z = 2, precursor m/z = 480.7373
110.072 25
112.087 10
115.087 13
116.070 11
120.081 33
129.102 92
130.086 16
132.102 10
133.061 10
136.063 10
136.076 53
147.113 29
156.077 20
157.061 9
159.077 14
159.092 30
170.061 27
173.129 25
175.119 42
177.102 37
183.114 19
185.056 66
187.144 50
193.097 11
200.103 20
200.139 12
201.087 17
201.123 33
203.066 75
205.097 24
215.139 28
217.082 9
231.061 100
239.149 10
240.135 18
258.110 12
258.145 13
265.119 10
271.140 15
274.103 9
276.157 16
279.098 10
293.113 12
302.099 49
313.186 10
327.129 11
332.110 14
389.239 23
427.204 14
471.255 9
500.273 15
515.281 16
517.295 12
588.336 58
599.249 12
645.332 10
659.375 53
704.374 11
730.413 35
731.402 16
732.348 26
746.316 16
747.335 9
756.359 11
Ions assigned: 129.102 [y1-H2O]; 130.086 [y1-NH3]; 147.113 [y1]; 203.066 [a2]; 231.061 [b2]; 258.110 [int DAA]; 258.145 [y2-H2O]; 271.140 [int AAQ]; 274.103 [a3]; 276.157 [y2]; 302.099 [b3]; 313.186 [int AQL]; 389.239 [y3]; 500.273 [y4-NH3]; 517.295 [y4]; 588.336 [y5]; 659.375 [y6]; 730.413 [y7]
Plausible peptides:
#1 DDAAAQLEK, 99%
Theoretical neutral mass: 959.4560 Da
Precursor error: +4.2 ppm
Matched intensity: 41%
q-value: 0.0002
Residues whose order the peaks leave open: none

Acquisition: The digest was prepared with trypsin. The instrument in this experiment was Q Exactive; ions were fragmented by HCD.